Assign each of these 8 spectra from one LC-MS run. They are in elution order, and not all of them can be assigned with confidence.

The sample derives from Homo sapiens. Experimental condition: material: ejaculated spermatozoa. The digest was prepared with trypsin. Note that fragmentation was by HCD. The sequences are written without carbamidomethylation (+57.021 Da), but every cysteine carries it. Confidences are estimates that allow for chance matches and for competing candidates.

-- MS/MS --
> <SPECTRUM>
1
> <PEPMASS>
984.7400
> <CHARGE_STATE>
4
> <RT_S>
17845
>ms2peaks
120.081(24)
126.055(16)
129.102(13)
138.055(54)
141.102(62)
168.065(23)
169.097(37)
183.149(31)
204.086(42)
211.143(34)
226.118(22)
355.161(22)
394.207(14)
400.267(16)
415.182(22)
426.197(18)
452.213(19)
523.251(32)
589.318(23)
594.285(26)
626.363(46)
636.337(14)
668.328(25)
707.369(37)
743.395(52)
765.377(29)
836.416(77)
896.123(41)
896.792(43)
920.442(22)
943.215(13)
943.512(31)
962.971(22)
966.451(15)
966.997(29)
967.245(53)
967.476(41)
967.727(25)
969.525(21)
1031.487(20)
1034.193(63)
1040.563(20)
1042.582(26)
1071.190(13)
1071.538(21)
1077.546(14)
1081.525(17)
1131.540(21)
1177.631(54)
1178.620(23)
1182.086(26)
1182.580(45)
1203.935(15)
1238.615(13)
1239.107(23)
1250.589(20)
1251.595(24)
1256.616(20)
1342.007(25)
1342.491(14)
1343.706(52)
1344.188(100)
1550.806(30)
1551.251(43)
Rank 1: APPQEALEPSTEPLLTTVEEREPEN[Deamidated]HAETLPEKPR
How sure: fairly confident, 90%
Protein's organism: Homo sapiens
Annotation:
m/z 400.267: y3
m/z 626.363: y5
m/z 969.525: y8
m/z 1040.563: y9
m/z 1177.631: y10
m/z 589.318: y10^2+
m/z 1031.487: y17^2+
m/z 1131.540: y19^2+
m/z 1182.086: y20^2+
m/z 1238.615: y21^2+
m/z 1343.706: y23^2+
m/z 896.123: y23^3+
m/z 1550.806: y27^2+
m/z 1034.193: y27^3+
m/z 1256.616: y33^3+
m/z 169.097: b2
m/z 394.207: b4
m/z 523.251: b5
m/z 594.285: b6
m/z 707.369: b7
m/z 836.416: b8
m/z 1250.589: b12
m/z 141.102: a2
m/z 355.161: internal PQE
m/z 415.182: internal EPST
m/z 426.197: internal PQEA
m/z 452.213: internal PPQE
m/z 636.337: internal PPQEAL
m/z 668.328: internal PQEALE
m/z 1182.580: y20^2+ isotope
m/z 1239.107: y21^2+ isotope
m/z 1251.595: b12 isotope

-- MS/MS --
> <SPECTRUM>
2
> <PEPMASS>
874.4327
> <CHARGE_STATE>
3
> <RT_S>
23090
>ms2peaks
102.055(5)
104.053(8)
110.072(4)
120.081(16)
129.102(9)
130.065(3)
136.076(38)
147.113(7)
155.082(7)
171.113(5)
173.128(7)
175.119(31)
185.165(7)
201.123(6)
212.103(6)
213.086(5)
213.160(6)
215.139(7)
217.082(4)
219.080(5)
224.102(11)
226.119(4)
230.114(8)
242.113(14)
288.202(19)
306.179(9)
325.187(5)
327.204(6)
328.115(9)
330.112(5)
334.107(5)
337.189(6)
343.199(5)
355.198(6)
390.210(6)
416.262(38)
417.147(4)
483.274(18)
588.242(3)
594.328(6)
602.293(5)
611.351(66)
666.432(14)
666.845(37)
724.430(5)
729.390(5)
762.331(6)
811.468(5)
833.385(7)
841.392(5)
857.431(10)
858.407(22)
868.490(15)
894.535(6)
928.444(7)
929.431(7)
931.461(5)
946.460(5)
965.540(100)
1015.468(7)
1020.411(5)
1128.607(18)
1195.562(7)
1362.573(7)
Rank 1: QTLPDDYLSMDTLYPGSLPPELR
How sure: confident, 99%
Protein's organism: Homo sapiens
Annotation:
m/z 175.119: y1
m/z 288.202: y2
m/z 611.351: y5
m/z 306.179: y5^2+
m/z 724.430: y6
m/z 811.468: y7
m/z 868.490: y8
m/z 965.540: y9
m/z 483.274: y9^2+
m/z 1128.607: y10
m/z 729.390: y13^2+
m/z 230.114: b2
m/z 343.199: b3
m/z 946.460: b8
m/z 594.328: y5-NH3
m/z 212.103: b2-H2O
m/z 213.086: b2-NH3
m/z 325.187: b3-H2O
m/z 928.444: b8-H2O
m/z 929.431: b8-NH3
m/z 1015.468: b9-H2O
m/z 1362.573: b12-H2O
m/z 155.082: internal PG
m/z 173.128: internal LS-CO
m/z 201.123: internal LS
m/z 215.139: internal TL
m/z 217.082: internal DT
m/z 219.080: internal SM
m/z 224.102: internal PGS-H2O
m/z 242.113: internal PGS
m/z 328.115: internal PDD
m/z 334.107: internal SMD
m/z 355.198: internal PGSL
m/z 102.055: Imm-E
m/z 104.053: Imm-M
m/z 136.076: Imm-Y

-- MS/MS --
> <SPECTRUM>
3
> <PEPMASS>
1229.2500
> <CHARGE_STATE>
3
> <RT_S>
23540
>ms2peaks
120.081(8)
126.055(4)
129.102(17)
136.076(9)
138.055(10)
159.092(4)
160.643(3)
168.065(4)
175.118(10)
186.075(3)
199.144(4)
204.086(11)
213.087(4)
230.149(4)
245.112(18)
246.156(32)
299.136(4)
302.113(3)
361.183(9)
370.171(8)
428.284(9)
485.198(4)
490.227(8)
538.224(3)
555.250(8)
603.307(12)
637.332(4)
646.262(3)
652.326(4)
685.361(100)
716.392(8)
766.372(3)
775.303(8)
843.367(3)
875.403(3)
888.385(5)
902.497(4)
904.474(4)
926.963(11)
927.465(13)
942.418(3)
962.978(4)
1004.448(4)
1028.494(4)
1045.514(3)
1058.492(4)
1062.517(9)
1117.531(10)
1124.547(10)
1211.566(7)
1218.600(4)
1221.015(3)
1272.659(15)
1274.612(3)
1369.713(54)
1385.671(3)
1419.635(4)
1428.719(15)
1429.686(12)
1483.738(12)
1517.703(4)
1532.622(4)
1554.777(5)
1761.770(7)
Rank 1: TKPGCSMLEIWDVEDPSNAANPPLCSVLLEDAR picked at isotope +1
How sure: leaning, 80%
Not ruled out: TKPGCSMLEIWDVEDPSN[Deamidated]AANPPLCSVLLEDAR, doubtful, 10%
The 1 Da shift has two readings: isotope or deamidation.
Protein's organism: Homo sapiens
Annotation, taking the likeliest candidate:
m/z 175.118: y1
m/z 246.156: y2
m/z 361.183: y3
m/z 490.227: y4
m/z 603.307: y5
m/z 716.392: y6
m/z 902.497: y8
m/z 1062.517: y9
m/z 1272.659: y11
m/z 1369.713: y12
m/z 685.361: y12^2+
m/z 1483.738: y13
m/z 1554.777: y14
m/z 230.149: b2
m/z 875.403: b8
m/z 1004.448: b9
m/z 1117.531: b10
m/z 1517.703: b13
m/z 1761.770: b15
m/z 1045.514: y9-NH3
m/z 213.087: internal DP
m/z 299.136: internal PSN
m/z 302.113: internal WD
m/z 370.171: internal PSNA
m/z 555.250: internal PSNAAN
m/z 646.262: internal PGCSML
m/z 159.092: Imm-W

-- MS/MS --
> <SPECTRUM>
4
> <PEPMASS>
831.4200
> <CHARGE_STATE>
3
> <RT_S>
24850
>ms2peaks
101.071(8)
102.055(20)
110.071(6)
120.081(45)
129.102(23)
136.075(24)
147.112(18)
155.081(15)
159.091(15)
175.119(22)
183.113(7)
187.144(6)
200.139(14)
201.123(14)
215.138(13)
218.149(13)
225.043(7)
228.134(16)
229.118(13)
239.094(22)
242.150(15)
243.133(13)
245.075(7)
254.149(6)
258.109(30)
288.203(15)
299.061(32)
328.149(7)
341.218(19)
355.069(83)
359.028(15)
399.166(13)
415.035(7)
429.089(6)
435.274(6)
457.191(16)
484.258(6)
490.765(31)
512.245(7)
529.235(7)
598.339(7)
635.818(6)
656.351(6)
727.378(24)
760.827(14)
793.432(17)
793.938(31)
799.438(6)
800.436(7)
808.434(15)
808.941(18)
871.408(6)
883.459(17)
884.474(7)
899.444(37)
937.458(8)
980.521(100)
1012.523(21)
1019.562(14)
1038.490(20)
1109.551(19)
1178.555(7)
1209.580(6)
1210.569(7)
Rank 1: VPGDQTSTIIQ[Deamidated]ELEPGVEYFIR
How sure: fairly confident, 85%
Not ruled out: VPGDQTSTIIQELEPGVEYFIR picked at isotope +1, doubtful, 10%
The 1 Da shift has two readings: isotope or deamidation.
Protein's organism: Homo sapiens
Annotation, taking the likeliest candidate:
m/z 175.119: y1
m/z 288.203: y2
m/z 435.274: y3
m/z 598.339: y4
m/z 727.378: y5
m/z 883.459: y7
m/z 980.521: y8
m/z 490.765: y8^2+
m/z 1109.551: y9
m/z 254.149: b3
m/z 899.444: b9
m/z 1012.523: b10
m/z 808.434: y6-H2O
m/z 101.071: Imm-Q
m/z 102.055: Imm-E
m/z 120.081: Imm-F
m/z 136.075: Imm-Y

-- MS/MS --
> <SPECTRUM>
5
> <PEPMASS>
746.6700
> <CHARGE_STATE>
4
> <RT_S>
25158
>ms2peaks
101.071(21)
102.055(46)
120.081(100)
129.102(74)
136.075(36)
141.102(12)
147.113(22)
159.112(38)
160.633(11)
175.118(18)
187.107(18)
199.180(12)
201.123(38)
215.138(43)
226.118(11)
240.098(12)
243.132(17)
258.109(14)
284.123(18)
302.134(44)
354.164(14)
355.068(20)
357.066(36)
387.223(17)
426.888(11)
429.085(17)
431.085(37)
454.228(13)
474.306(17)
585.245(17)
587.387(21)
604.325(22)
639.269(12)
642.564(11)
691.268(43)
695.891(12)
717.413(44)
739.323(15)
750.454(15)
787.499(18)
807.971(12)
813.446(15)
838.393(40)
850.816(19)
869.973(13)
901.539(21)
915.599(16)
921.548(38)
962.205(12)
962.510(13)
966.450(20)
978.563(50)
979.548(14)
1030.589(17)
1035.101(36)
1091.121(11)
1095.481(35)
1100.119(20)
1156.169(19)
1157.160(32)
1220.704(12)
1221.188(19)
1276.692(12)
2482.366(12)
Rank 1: VSDIQELELDLIDKVEIDKTVLVTVR picked at isotope +1
How sure: fairly confident, 90%
Protein's organism: Homo sapiens
Annotation:
m/z 175.118: y1
m/z 474.306: y4
m/z 587.387: y5
m/z 787.499: y7
m/z 915.599: y8
m/z 750.454: y13^2+
m/z 807.971: y14^2+
m/z 978.563: y17^2+
m/z 1035.101: y18^2+
m/z 1156.169: y20^2+
m/z 1220.704: y21^2+
m/z 187.107: b2
m/z 302.134: b3
m/z 1091.121: y19-NH3^2+
m/z 284.123: b3-H2O
m/z 159.112: a2
m/z 101.071: Imm-Q
m/z 102.055: Imm-E

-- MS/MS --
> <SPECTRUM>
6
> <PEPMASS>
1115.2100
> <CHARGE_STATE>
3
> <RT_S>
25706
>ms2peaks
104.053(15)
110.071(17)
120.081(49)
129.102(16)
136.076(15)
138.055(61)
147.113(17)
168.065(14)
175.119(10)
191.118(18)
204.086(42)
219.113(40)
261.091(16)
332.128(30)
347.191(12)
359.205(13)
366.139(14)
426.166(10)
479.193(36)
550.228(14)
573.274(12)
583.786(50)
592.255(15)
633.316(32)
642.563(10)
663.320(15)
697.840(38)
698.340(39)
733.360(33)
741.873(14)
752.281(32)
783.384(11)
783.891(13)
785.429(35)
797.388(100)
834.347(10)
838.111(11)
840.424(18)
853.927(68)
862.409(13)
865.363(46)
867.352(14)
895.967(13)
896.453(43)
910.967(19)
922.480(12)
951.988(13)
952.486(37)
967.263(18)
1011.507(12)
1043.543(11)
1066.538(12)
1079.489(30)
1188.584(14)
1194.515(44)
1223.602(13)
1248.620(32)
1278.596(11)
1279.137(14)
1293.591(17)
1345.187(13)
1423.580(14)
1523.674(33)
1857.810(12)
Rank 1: RMGIDLVHDEVEAQLLTEVDTILCCQER picked at isotope +1
How sure: fairly confident, 90%
Protein's organism: Homo sapiens
Annotation:
m/z 175.119: y1
m/z 592.255: y4
m/z 752.281: y5
m/z 865.363: y6
m/z 1079.489: y8
m/z 1194.515: y9
m/z 1293.591: y10
m/z 1523.674: y12
m/z 573.274: b5
m/z 785.429: b7
m/z 922.480: b8
m/z 583.786: b10^2+
m/z 633.316: b11^2+
m/z 697.840: b12^2+
m/z 733.360: b13^2+
m/z 797.388: b14^2+
m/z 853.927: b15^2+
m/z 1248.620: b11-NH3
m/z 951.988: b17-H2O^2+
m/z 952.486: b17-NH3^2+
m/z 1066.538: b19-NH3^2+
m/z 104.053: Imm-M
m/z 110.071: Imm-H
m/z 698.340: b12^2+ isotope

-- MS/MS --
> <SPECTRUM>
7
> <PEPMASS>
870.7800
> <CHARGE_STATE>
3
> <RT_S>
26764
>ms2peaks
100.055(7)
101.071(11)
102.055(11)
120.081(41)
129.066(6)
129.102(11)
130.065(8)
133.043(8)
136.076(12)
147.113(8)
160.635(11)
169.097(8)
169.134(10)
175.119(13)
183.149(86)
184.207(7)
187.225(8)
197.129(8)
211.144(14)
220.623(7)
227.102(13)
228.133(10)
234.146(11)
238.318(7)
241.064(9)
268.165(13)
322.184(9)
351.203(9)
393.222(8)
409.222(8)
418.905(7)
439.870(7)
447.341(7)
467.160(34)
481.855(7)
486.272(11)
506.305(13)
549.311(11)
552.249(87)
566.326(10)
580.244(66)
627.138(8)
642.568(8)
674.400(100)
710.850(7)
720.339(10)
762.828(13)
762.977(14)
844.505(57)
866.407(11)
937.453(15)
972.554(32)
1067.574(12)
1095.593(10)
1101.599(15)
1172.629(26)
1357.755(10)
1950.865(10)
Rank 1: CPEPIFQ[Deamidated]PGLLGQAEQGLPALAFR
How sure: tentative, 50%
Not ruled out: CPEPIFQPGLLGQ[Deamidated]AEQGLPALAFR, doubtful, 30%; CPEPIFQPGLLGQAEQGLPALAFR picked at isotope +1, doubtful, 10%
Protein's organism: Homo sapiens
Annotation, taking the likeliest candidate:
m/z 175.119: y1
m/z 322.184: y2
m/z 393.222: y3
m/z 506.305: y4
m/z 674.400: y6
m/z 844.505: y8
m/z 972.554: y9
m/z 1101.599: y10
m/z 1172.629: y11
m/z 133.043: a1
m/z 268.165: internal PGL
m/z 566.326: internal PGLLGQ
m/z 101.071: Imm-Q
m/z 102.055: Imm-E
m/z 120.081: Imm-F

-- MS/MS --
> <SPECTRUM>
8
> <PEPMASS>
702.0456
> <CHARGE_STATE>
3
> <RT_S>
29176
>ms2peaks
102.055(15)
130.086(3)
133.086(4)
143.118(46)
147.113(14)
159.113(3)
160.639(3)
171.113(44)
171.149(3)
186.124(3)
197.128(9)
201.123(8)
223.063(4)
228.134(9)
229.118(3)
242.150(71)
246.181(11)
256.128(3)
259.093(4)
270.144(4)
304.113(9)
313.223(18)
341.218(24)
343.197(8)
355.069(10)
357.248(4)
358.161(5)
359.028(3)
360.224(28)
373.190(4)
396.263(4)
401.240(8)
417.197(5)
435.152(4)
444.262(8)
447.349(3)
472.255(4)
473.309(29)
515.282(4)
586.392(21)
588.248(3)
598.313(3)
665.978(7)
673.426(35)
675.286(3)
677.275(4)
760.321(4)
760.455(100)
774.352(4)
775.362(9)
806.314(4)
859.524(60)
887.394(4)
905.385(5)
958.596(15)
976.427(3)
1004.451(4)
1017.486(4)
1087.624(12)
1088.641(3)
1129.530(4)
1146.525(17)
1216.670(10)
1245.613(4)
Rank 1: GLAVMSTDLEEVVSSILNVK
How sure: confident, 99%
Protein's organism: Homo sapiens
Annotation:
m/z 147.113: y1
m/z 246.181: y2
m/z 360.224: y3
m/z 473.309: y4
m/z 586.392: y5
m/z 673.426: y6
m/z 760.455: y7
m/z 859.524: y8
m/z 958.596: y9
m/z 1087.624: y10
m/z 1216.670: y11
m/z 171.113: b2
m/z 242.150: b3
m/z 341.218: b4
m/z 472.255: b5
m/z 775.362: b8
m/z 1017.486: b10
m/z 1146.525: b11
m/z 1245.613: b12
m/z 130.086: y1-NH3
m/z 343.197: y3-NH3
m/z 143.118: a2
m/z 313.223: a4
m/z 444.262: a5
m/z 201.123: internal SI
m/z 228.134: internal LN
m/z 229.118: internal DL
m/z 259.093: internal EE
m/z 304.113: internal STD
m/z 358.161: internal DLE
m/z 401.240: internal SSIL
m/z 417.197: internal STDL
m/z 435.152: internal MSTD
m/z 102.055: Imm-E